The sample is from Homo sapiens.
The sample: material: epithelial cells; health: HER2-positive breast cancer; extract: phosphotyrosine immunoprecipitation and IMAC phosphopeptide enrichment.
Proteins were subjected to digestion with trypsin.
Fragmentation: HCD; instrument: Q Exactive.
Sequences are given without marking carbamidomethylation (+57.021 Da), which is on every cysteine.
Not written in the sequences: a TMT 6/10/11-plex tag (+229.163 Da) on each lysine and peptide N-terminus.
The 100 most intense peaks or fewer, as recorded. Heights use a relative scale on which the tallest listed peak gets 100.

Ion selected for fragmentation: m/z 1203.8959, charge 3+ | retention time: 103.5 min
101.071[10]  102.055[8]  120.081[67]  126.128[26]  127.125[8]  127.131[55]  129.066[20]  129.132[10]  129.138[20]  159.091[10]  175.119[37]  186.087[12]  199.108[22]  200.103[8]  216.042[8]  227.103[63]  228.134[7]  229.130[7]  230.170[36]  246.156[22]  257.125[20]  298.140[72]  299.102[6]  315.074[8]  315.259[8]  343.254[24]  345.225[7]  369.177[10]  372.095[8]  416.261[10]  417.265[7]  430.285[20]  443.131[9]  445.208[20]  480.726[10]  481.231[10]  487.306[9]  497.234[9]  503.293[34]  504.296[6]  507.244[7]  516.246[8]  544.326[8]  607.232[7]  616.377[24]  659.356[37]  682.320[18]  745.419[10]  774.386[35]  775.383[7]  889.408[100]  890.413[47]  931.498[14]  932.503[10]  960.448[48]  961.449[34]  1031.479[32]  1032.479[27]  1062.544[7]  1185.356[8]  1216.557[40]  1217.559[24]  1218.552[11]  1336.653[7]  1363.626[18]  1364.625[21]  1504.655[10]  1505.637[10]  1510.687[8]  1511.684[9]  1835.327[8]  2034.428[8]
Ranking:
  LSGGDDDAAGQFFPEAAQVAY[+79.9663]QMWELSAVAR: 99%
Mods: phosphorylation on Y21; Theoretical neutral mass: 3608.6486 Da; Share of listed intensity explained: 93%; Backbone bonds with an ion: 22 of 30; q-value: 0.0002; From protein: Annexin A6 (ANXA6, P08133); Location: 320-350; Protein's organism: Homo sapiens; Precursor neutral mass: 3608.666 Da; Order taken from the database: G10-Q11, P14-V19, A20-Q22
Matched peaks: 175.12: y1; 246.16: y2; 345.23: y3; 416.26: y4; 503.29: y5; 616.38: y6; 745.42: y7; 931.50: y8; 1062.54: y9; 1504.66: y12; 343.25: b1; 430.29: b2; 487.31: b3; 544.33: b4; 659.36: b5; 774.39: b6; 889.41: b7; 960.45: b8; 1031.48: b9; 1216.56: b11; 1363.63: b12; 1510.69: b13; 229.13: y2-NH3; 315.26: a1; 129.07: internal AG; 186.09: internal GQ; 199.11: internal PE-CO; 200.10: internal AQ; 227.10: internal PE; 228.13: internal QV; 257.13: internal AGQ; 298.14: internal PEA; 315.07: internal AY[+79.9663]; 369.18: internal PEAA; 372.10: internal Y[+79.9663]Q; 443.13: internal AY[+79.9663]Q; 445.21: internal FPEA; 497.23: internal PEAAQ; 516.25: internal WELS; 101.07: immonium Q; 102.06: immonium E; 120.08: immonium F; 159.09: immonium W; 216.04: immonium Y(ph); 230.17: whole tag; 126.13: reporter; 127.13: reporter; 127.13: reporter; 129.13: reporter; 129.14: reporter; 504.30: y5 M+1; 775.38: b6 M+1; 890.41: b7 M+1; 932.50: y8 M+1; 961.45: b8 M+1; 1032.48: b9 M+1; 1217.56: b11 M+1; 1218.55: b11 M+2; 1364.63: b12 M+1; 1511.68: b13 M+1